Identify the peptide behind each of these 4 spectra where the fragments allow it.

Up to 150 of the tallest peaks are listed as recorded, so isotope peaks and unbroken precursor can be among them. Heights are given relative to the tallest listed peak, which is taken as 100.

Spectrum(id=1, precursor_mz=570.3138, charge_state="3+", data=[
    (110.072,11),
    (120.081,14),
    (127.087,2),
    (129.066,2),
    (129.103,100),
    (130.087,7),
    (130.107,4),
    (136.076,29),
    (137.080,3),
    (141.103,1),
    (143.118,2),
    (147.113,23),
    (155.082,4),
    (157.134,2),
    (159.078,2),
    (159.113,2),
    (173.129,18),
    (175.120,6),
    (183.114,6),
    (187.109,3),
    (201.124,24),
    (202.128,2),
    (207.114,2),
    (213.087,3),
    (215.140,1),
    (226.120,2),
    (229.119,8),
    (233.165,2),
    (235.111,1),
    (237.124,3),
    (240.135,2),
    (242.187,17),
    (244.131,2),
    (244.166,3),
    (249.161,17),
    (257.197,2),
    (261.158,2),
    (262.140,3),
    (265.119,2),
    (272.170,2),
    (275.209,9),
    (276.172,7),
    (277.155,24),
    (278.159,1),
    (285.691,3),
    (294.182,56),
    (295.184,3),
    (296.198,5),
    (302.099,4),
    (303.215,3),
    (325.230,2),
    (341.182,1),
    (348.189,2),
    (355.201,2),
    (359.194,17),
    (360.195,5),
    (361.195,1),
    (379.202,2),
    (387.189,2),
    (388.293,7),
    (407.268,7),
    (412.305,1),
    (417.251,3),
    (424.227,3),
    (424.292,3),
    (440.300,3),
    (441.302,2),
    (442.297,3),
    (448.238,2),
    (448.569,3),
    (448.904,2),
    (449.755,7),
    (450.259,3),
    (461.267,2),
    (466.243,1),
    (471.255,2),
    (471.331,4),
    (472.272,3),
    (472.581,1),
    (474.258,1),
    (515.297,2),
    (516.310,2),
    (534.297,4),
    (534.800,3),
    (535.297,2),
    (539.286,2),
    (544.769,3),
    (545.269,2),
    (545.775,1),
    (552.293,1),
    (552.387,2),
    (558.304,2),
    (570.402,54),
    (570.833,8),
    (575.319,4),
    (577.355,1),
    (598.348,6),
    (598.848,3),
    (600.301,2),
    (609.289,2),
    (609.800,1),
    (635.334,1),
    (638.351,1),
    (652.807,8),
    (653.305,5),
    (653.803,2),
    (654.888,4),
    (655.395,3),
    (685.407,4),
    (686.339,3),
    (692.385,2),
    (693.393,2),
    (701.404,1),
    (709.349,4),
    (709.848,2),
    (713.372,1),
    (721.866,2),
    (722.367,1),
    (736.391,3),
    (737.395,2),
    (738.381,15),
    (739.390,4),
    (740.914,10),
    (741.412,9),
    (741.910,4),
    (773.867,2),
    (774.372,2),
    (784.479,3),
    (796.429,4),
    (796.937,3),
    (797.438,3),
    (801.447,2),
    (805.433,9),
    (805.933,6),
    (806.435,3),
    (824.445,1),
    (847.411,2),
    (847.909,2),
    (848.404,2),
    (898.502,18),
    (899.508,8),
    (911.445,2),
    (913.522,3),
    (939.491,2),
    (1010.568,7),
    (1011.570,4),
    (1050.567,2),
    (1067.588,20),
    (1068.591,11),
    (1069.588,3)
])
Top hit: VEGDLKGPEVDIK(fo)GPK (confidence 0.40); VEGDLKGPEVDLK(fo)GPK (confidence 0.40)
Leucine and isoleucine cannot be told apart here.
Matched peaks (first sequence):
- y(1)+, 147.113
- y(2)+, 244.166
- y(5)++, 285.691
- y(6)+, 685.407
- y(7)+, 784.479
- y(8)+, 913.522
- y(9)+, 1010.568
- y(10)+, 1067.588
- y(10)++, 534.297
- y(11)++, 598.348
- y(12)++, 654.888
- y(14)++, 740.914
- y(15)++, 805.433
- b(2)+, 229.119
- b(8)+, 796.429
- y(1)-H2O+, 129.103
- y(1)-NH3+, 130.087
- y(10)-NH3+, 1050.567
- b(7)-H2O++, 341.182
- a(2)+, 201.124
- y(1)-H2O+ iso1, 130.107
- a(2)+ iso1, 202.128
- y(10)++ iso1, 534.800
- y(10)++ iso2, 535.297
- y(11)++ iso1, 598.848
- y(12)++ iso1, 655.395
- y(14)++ iso1, 741.412
- y(14)++ iso2, 741.910
- b(8)+ iso1, 797.438
- y(15)++ iso1, 805.933
- y(15)++ iso2, 806.435
- y(9)+ iso1, 1011.570
- y(10)+ iso1, 1068.591
- y(10)+ iso2, 1069.588

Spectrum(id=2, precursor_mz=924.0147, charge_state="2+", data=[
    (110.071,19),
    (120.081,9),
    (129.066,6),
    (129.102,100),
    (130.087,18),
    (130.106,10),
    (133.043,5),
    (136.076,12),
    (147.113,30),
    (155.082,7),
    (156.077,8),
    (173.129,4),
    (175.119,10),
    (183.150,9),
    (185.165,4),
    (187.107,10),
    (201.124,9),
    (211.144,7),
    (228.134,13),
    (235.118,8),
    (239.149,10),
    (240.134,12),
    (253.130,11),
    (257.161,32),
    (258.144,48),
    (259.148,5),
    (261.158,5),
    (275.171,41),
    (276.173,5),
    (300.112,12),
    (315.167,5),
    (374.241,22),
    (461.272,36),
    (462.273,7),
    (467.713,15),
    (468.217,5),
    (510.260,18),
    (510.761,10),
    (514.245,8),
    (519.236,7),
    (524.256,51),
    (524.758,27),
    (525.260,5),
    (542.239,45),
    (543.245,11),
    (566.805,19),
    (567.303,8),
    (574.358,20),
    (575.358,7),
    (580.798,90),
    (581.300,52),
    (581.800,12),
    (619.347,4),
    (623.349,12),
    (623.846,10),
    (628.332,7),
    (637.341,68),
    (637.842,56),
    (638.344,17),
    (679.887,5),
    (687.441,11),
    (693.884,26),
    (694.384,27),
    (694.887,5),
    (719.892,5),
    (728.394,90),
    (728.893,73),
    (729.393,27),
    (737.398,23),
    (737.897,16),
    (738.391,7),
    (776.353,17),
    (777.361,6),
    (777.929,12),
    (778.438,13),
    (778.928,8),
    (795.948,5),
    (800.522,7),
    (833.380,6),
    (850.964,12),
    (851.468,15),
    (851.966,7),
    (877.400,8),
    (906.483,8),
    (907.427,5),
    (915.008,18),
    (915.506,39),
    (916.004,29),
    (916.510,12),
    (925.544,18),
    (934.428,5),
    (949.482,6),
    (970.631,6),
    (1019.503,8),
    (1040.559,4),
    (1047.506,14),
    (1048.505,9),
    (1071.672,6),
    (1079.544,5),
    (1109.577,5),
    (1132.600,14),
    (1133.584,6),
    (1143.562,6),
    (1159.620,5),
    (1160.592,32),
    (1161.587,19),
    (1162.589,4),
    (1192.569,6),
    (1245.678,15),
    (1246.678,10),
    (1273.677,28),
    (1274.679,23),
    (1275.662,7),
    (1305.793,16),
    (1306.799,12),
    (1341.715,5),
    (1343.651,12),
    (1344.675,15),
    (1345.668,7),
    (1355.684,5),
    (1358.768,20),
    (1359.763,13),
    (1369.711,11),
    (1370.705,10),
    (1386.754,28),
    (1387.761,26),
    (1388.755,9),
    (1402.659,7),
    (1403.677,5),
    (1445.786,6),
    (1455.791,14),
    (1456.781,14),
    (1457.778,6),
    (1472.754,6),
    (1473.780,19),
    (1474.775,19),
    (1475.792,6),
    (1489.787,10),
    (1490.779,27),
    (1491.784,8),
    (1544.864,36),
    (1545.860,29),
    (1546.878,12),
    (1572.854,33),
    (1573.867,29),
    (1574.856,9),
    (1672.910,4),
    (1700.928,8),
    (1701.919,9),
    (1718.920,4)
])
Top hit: C(pyrocam)RIEPHTGLLLLSVQK (confidence 0.75)
Matched peaks:
- y(1)+, 147.113
- y(2)+, 275.171
- y(3)+, 374.241
- y(4)+, 461.272
- y(5)+, 574.358
- y(6)+, 687.441
- y(7)+, 800.522
- y(9)+, 970.631
- y(10)+, 1071.672
- y(12)+, 1305.793
- b(2)+, 300.112
- b(4)+, 542.239
- b(6)+, 776.353
- b(7)+, 877.400
- b(8)+, 934.428
- b(8)++, 467.713
- b(9)+, 1047.506
- b(9)++, 524.256
- b(10)+, 1160.592
- b(10)++, 580.798
- b(11)+, 1273.677
- b(11)++, 637.341
- b(12)+, 1386.754
- b(12)++, 693.884
- b(13)+, 1473.780
- b(13)++, 737.398
- b(14)+, 1572.854
- b(15)+, 1700.928
- b(15)++, 850.964
- y(1)-H2O+, 129.102
- y(1)-NH3+, 130.087
- y(2)-H2O+, 257.161
- y(2)-NH3+, 258.144
- b(10)-NH3+, 1143.562
- b(11)-H2O++, 628.332
- b(13)-H2O+, 1455.791
- b(13)-H2O++, 728.394
- b(14)-H2O++, 777.929
- a(4)+, 514.245
- a(9)+, 1019.503
- a(10)+, 1132.600
- a(11)+, 1245.678
- a(12)+, 1358.768
- a(13)+, 1445.786
- a(14)+, 1544.864
- p-H2O++, 915.008
- p-NH3++, 915.506
- LS-CO internal, 173.129
- SV internal, 187.107
- LS internal, 201.124
- VQ internal, 228.134
- PH internal, 235.118
- SVQ internal, 315.167
- imm(H), 110.071
- y(1)-H2O+ iso1, 130.106
- y(2)-NH3+ iso1, 259.148
- y(2)+ iso1, 276.173
- y(4)+ iso1, 462.273
- b(8)++ iso1, 468.217
- b(9)++ iso1, 524.758
- b(9)++ iso2, 525.260
- b(4)+ iso1, 543.245
- y(5)+ iso1, 575.358
- b(10)++ iso1, 581.300
- b(10)++ iso2, 581.800
- b(11)++ iso1, 637.842
- b(11)++ iso2, 638.344
- b(12)++ iso1, 694.384
- b(12)++ iso2, 694.887
- b(13)-H2O++ iso1, 728.893
- b(13)-H2O++ iso2, 729.393
- b(13)++ iso1, 737.897
- b(6)+ iso1, 777.361
- b(14)-H2O++ iso1, 778.438
- b(15)++ iso1, 851.468
- b(15)++ iso2, 851.966
- p-NH3++ iso1, 916.004
- p-NH3++ iso2, 916.510
- b(9)+ iso1, 1048.505
- b(10)+ iso1, 1161.587
- b(10)+ iso2, 1162.589
- a(11)+ iso1, 1246.678
- b(11)+ iso1, 1274.679
- y(12)+ iso1, 1306.799
- a(12)+ iso1, 1359.763
- b(12)+ iso1, 1387.761
- b(12)+ iso2, 1388.755
- b(13)+ iso1, 1474.775
- a(14)+ iso1, 1545.860
- b(14)+ iso1, 1573.867
- b(15)+ iso1, 1701.919

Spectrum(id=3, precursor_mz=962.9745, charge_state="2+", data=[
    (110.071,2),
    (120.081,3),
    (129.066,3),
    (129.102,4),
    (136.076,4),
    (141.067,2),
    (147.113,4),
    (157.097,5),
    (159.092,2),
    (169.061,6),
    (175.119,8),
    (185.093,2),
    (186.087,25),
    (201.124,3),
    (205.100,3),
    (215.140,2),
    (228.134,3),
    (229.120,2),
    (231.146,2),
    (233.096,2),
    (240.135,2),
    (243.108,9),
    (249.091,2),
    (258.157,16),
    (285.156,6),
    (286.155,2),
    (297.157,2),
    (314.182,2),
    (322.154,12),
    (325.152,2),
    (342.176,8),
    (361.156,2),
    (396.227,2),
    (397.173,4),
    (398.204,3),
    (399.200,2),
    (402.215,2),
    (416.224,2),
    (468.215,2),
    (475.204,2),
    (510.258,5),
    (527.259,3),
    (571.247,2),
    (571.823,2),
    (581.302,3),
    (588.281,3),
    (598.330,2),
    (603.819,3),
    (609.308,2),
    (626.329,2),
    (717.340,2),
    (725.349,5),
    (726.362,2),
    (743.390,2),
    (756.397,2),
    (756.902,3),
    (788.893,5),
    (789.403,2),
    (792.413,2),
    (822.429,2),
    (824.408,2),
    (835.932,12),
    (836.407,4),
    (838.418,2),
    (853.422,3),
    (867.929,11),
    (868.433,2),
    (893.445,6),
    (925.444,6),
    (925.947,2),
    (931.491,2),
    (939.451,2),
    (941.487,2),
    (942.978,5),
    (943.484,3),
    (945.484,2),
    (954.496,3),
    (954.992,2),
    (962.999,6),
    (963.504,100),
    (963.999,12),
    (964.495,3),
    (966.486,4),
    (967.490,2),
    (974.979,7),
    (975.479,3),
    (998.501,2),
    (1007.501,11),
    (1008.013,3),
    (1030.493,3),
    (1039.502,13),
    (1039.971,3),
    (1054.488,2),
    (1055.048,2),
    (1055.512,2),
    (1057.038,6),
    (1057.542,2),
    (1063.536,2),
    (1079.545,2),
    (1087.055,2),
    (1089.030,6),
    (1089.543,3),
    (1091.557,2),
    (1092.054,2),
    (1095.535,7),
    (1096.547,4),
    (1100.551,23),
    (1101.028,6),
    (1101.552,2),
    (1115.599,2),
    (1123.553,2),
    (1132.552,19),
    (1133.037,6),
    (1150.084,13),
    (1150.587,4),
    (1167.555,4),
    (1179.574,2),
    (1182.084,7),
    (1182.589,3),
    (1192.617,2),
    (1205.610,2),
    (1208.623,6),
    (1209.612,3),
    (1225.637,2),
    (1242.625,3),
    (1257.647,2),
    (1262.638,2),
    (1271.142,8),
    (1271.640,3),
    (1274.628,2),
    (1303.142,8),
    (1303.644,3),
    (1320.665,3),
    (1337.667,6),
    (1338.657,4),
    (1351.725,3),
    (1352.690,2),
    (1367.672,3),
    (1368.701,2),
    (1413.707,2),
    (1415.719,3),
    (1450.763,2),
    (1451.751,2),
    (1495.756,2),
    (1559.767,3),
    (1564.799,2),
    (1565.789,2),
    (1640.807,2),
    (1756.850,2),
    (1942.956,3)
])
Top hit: TMQNLEIELQSQLSM(diox)K (confidence 0.40)
Matched peaks:
- y(1)+, 147.113
- y(3)+, 397.173
- y(4)+, 510.258
- y(6)+, 725.349
- y(7)+, 853.422
- y(8)+, 966.486
- y(9)+, 1095.535
- y(10)+, 1208.623
- y(11)+, 1337.667
- y(12)+, 1450.763
- y(13)+, 1564.799
- b(2)+, 233.096
- b(3)+, 361.156
- b(4)+, 475.204
- b(5)+, 588.281
- y(1)-H2O+, 129.102
- y(14)-NH3++, 838.418
- b(5)-NH3+, 571.247
- b(9)-NH3+, 1055.512
- a(2)+, 205.100
- y(8)+ iso1, 967.490
- y(9)+ iso1, 1096.547
- y(13)+ iso1, 1565.789

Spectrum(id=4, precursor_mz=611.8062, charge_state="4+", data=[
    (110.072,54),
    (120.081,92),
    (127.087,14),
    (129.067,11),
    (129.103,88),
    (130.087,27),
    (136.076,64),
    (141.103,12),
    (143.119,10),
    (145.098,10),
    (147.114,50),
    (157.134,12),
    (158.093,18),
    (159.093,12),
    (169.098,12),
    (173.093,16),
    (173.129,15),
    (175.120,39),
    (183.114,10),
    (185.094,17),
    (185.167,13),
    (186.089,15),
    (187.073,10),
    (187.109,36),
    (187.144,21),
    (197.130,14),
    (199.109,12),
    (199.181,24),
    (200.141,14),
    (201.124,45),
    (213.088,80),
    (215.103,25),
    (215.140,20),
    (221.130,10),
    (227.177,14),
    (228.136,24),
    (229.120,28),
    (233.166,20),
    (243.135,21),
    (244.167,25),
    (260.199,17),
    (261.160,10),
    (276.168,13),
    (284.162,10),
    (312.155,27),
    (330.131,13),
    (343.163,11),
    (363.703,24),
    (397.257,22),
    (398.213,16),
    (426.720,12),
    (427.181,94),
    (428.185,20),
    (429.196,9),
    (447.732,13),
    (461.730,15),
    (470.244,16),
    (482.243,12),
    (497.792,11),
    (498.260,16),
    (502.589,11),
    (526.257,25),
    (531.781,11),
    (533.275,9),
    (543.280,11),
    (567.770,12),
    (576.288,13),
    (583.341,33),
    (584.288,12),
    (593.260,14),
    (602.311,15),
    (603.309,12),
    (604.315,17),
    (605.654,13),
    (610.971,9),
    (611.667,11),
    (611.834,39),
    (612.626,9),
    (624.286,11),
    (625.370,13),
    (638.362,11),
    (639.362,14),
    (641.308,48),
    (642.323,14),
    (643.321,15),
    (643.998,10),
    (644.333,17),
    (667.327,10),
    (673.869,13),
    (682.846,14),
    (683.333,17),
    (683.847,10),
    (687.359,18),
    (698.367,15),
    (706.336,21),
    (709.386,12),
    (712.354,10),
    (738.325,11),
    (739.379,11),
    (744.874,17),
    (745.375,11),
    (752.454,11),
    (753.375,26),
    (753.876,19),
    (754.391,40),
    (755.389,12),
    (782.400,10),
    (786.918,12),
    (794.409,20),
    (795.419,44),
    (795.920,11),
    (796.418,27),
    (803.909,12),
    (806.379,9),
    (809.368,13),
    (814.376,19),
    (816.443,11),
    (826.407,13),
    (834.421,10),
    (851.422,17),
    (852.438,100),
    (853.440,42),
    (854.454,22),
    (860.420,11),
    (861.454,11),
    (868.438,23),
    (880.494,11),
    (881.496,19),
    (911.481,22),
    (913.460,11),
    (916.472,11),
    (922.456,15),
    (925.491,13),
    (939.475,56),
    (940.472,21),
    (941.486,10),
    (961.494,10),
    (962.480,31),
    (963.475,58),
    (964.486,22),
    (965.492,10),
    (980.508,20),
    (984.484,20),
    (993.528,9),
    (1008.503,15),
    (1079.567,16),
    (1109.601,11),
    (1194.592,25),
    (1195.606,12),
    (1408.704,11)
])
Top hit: DPK(cam)VDIDVPDVDVQGPDWHLK (confidence 0.45); DPKVD(cam)IDVPDVDVQGPDWHLK (confidence 0.10)
Same sequence; the site is what is uncertain.
Matched peaks (first sequence):
- y(1)+, 147.114
- y(2)+, 260.199
- y(3)+, 397.257
- y(4)+, 583.341
- y(5)+, 698.367
- y(6)+, 795.419
- y(6)++, 398.213
- y(7)+, 852.438
- y(7)++, 426.720
- y(8)+, 980.508
- y(9)+, 1079.567
- y(10)+, 1194.592
- y(12)+, 1408.704
- y(13)++, 753.375
- y(13)+++, 502.589
- y(15)++, 860.420
- b(2)+, 213.088
- b(8)+, 939.475
- b(8)++, 470.244
- b(10)++, 576.288
- b(12)++, 683.333
- y(1)-H2O+, 129.103
- y(1)-NH3+, 130.087
- y(7)-H2O+, 834.421
- y(8)-H2O+, 962.480
- y(8)-NH3+, 963.475
- y(8)-NH3++, 482.243
- y(9)-NH3++, 531.781
- y(15)-H2O++, 851.422
- b(8)-NH3+, 922.456
- b(8)-NH3++, 461.730
- b(10)-NH3++, 567.770
- a(2)+, 185.094
- a(8)+, 911.481
- DVP internal, 312.155
- DVD internal, 330.131
- DVQ internal, 343.163
- DVPD internal, 427.181
- imm(H), 110.072
- imm(W), 159.093
- DVPD internal iso1, 428.185
- y(13)++ iso1, 753.876
- y(6)+ iso1, 796.418
- y(7)+ iso1, 853.440
- b(8)+ iso1, 940.472
- y(8)-NH3+ iso1, 964.486
- y(8)-NH3+ iso2, 965.492

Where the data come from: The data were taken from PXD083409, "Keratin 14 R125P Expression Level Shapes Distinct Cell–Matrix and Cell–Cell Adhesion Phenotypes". The biological source of the sample is Homo sapiens. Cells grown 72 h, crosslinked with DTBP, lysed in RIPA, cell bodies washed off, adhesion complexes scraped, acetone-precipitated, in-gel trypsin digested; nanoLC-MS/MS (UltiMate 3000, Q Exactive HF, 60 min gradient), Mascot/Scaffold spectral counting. Experimental condition: material: integrin adhesion complexes from keratinocytes; time: 72 h culture; extract: DTBP-crosslinked integrin adhesion complex isolation, in-gel trypsin digestion. The proteins were cleaved with trypsin. The peptides were measured on Q Exactive HF.